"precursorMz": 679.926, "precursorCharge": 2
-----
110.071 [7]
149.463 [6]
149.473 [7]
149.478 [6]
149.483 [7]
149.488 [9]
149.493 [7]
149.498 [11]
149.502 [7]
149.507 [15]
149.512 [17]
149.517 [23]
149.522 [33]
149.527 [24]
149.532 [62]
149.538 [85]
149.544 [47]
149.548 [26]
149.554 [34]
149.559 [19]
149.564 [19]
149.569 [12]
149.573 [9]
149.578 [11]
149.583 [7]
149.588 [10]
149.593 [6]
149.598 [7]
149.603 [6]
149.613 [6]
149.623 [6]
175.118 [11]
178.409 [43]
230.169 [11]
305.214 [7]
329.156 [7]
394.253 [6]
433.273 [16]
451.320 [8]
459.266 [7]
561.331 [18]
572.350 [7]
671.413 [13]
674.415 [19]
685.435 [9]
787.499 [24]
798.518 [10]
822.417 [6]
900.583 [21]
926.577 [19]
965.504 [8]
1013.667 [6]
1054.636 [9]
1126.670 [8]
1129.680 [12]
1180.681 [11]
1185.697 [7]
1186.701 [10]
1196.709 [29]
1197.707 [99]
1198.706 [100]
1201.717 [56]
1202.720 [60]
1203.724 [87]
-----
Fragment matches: {"b(4)": 787.499, "b(5)": 900.583, "y(8)": 926.577, "b(3)": 674.415, "b(2)": 561.331, "b(1)": 433.273, "precursor-NH3^2+": 671.413, "y(1)": 175.118, "y(7)": 798.518, "y(6)": 685.435, "whole tag": 305.214, "y(5)": 572.350, "y(3)-NH3": 329.156, "y(4)": 459.266, "b(6)": 1013.667}
Candidate: (tmtpro)-QQLLLLNGR
Confidence: probable
Modifications: a TMTpro tag on the N-terminus
Chemical formula: C54[13C]7H108N16[15N]2O16
Calculated monoisotopic mass: 1357.8366 Da
Matched intensity: 15%
Measured neutral mass: 1357.837 Da
Residues the ladder does not order: N7-G8

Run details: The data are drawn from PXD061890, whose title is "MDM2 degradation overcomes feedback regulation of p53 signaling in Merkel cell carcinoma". The sample was obtained from Homo sapiens. The proteins had been digested by trypsin. Spectra were recorded on Orbitrap Fusion Lumos using HCD fragmentation.